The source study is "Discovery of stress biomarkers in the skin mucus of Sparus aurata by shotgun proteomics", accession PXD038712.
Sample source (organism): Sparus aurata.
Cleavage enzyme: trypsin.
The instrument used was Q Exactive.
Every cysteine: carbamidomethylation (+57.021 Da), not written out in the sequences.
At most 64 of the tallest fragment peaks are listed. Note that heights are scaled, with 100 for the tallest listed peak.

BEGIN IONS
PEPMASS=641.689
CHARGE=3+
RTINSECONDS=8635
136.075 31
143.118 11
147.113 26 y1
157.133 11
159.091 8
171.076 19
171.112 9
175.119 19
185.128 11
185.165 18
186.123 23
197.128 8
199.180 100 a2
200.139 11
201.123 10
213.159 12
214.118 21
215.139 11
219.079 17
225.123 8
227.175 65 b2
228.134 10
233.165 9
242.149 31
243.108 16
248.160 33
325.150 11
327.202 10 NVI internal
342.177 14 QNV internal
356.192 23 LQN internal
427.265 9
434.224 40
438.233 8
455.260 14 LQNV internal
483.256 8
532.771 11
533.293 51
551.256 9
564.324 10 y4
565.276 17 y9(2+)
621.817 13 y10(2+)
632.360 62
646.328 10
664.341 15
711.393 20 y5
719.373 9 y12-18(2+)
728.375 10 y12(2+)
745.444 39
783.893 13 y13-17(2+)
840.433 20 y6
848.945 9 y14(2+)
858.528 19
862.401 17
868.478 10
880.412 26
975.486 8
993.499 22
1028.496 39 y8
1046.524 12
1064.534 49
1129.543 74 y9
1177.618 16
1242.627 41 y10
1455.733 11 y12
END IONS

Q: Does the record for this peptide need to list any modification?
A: No, nothing to report.

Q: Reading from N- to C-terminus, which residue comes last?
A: Lysine, written K.

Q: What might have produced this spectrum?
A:
1. ILLQNVITGMEFNFRK: very strong
Probable second peptide in the scan: EGNLHISELALLVVGETK, 3+, precursor 641.36. Ions: y2 248.160, y4 434.224, y5 533.293, b5 551.256, y6 632.360, b6 664.341, y7 745.444, y8 858.528, b8 880.412, b9 993.499, b10 1064.534, b11 1177.618